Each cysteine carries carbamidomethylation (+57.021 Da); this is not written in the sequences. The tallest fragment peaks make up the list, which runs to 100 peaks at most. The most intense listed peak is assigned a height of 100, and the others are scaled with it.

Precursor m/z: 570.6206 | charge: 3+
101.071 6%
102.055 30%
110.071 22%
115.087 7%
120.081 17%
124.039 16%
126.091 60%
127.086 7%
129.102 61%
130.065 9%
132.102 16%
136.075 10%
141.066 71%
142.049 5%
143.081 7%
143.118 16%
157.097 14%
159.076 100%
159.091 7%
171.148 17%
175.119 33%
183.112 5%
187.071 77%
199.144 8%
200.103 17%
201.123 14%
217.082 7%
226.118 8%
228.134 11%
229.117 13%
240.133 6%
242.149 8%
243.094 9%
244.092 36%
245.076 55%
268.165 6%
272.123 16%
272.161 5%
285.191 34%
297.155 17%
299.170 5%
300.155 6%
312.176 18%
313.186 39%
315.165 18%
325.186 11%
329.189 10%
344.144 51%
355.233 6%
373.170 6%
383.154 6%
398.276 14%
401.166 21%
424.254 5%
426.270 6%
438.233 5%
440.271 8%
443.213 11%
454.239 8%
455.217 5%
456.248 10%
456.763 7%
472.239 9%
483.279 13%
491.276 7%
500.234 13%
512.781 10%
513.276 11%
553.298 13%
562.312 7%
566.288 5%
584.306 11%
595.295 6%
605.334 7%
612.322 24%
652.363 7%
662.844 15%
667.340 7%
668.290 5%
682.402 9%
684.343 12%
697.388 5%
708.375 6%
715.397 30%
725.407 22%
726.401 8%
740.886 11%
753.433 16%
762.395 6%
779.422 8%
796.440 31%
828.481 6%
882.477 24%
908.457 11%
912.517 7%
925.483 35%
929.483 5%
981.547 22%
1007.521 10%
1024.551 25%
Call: GEGVDEVVEALEK(+43.01)HR (high, 90%)
Molecular formula: C71H116N22O27 | Theoretical neutral mass: 1708.8380 Da | Mass error: +1.1 ppm | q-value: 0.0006 | Source protein: Transport system kinase (SCO5400, Q9L2C0) | Residues: 234-248 | Measured neutral mass: 1708.840 Da | Stretches of unproven order: G1-E2, D5-E6
Fragment assignments:
y1 175.119
y2 312.176
y3 483.279
y4 612.322
y5 725.407
y6 796.440
y7 925.483
y8 1024.551
y8++ 512.781
y9++ 562.312
y11++ 684.343
y13++ 762.395
b2 187.071
b3 244.092
y4-NH3 595.295
y5-NH3 708.375
y6-NH3 779.422
y7-NH3 908.457
y7-H2O++ 454.239
y8-NH3 1007.521
y9-H2O++ 553.298
b7-H2O 668.290
a2 159.076
internal-GVD 272.123
internal-VEA 300.155
internal-VDE 344.144
internal-EGVD 401.166
internal-VDEV 443.213
immonium E 102.055
immonium H 110.071

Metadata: The origin of the sample is Streptomyces coelicolor. Mycelium from TSB with 50 mM glucose was lysed in urea buffer with deacetylase inhibitors, TCA-precipitated and trypsin-digested. Acetyl- or succinyl-lysine peptides were enriched with antibody beads and run by nanoLC-MS/MS, data-dependent top 20, on a Q Exactive Orbitrap. Protease: trypsin. How were the spectra acquired? On Q Exactive HF-X, using HCD.